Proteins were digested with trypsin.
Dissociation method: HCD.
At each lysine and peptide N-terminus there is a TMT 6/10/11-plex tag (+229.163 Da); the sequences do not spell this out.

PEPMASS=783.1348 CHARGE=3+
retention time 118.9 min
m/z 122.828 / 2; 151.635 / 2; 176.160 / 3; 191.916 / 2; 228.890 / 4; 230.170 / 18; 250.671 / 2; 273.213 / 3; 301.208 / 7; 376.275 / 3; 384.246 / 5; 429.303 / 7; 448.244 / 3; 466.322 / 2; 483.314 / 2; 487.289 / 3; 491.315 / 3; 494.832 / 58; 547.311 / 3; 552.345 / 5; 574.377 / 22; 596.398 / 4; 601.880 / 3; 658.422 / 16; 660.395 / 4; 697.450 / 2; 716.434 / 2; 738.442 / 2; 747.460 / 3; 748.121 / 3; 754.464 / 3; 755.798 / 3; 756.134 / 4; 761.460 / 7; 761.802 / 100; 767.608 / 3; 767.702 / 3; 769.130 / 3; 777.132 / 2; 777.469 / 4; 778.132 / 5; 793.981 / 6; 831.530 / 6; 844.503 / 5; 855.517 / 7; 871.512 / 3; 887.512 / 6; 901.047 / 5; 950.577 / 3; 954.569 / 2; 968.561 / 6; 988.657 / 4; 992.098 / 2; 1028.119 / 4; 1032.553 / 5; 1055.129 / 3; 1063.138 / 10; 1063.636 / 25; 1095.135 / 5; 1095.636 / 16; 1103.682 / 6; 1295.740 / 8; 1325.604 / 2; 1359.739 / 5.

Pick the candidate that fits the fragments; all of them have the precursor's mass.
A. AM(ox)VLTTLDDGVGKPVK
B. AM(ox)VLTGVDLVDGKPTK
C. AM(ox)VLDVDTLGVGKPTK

Candidate B. Matched b and y ions: 9 for A, 20 for B and 14 for C.

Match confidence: 99%
Labelled peaks: parent-CH4SO+++ = 761.802 | y5++ = 494.832 | y3 = 574.377 | whole tag = 230.170 | y8++ = 658.422 | b11-CH4SO = 1295.740 | b1 = 301.208 | b13++ = 887.512 | y6 = 1103.682 | b8-CH4SO = 968.561 | y11++ = 793.981 | b11 = 1359.739 | y13++ = 901.047 | y12++ = 844.503 | y6++ = 552.345 | b8 = 1032.553 | b2-CH4SO = 384.246 | parent-H2O+++ isotope = 777.469 | y5 = 988.657 | b4-CH4SO = 596.398 | b4 = 660.395 | y1 = 376.275 | y7++ = 601.880 | a1 = 273.213 | b2 = 448.244 | y14++ = 950.577 | b6-CH4SO = 754.464 | b3 = 547.311 | y4++ = 466.322 | b3-CH4SO = 483.314 | parent-H2O+++ = 777.132 | b5-CH4SO = 697.450